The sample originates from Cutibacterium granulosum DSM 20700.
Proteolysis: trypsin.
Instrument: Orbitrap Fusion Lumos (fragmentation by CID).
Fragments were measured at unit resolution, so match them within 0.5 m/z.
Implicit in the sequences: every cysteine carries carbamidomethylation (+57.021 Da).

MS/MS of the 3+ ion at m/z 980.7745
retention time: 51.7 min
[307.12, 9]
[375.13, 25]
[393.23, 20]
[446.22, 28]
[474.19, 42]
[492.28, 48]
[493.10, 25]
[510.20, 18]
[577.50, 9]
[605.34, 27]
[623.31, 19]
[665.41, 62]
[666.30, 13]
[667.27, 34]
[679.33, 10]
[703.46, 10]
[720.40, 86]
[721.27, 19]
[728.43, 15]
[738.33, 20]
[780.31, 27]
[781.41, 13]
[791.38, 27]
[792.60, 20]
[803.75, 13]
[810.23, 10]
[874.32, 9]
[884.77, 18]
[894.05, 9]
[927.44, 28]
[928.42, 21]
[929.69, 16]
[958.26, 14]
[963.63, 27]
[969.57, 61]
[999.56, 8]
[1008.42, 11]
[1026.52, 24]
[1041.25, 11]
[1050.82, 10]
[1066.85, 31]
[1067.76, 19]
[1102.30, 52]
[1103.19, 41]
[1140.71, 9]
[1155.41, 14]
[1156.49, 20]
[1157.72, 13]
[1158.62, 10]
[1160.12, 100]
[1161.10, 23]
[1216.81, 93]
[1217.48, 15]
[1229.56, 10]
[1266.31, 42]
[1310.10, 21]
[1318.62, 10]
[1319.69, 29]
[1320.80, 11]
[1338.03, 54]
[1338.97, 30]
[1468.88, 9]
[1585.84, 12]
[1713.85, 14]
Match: EHGSVIDAPHLAEEHYEVFDCAMGAR 0.99
Formula: C126H186N36O42S2 | Matched intensity: 46% | Backbone bonds with an ion: 15 of 25 | Observed mass: 2939.302 Da | Stretches of unproven order: E1-H2, G3-V5, P9-L11, C21-M23, G24-R26
Peak labels: y6 (665.41), y7 (780.31), y8 (927.44), y9 (1026.52), y10 (1155.41), y11 (1318.62), y12 2+ (728.43), y14 (1713.85), y18 2+ (1066.85), y19 2+ (1102.30), y24 2+ (1338.03), b5 (510.20), b6 (623.31), b7 (738.33), b11 (1156.49), b17 2+ (958.26), b23 2+ (1319.69), y9-H2O (1008.42), b4-H2O (393.23), b5-H2O (492.28), b6-H2O (605.34), b7-H2O (720.40), b8-H2O (791.38), y6 isotope (666.30), b7-H2O isotope (721.27), y7 isotope (781.41), y8 isotope (928.42)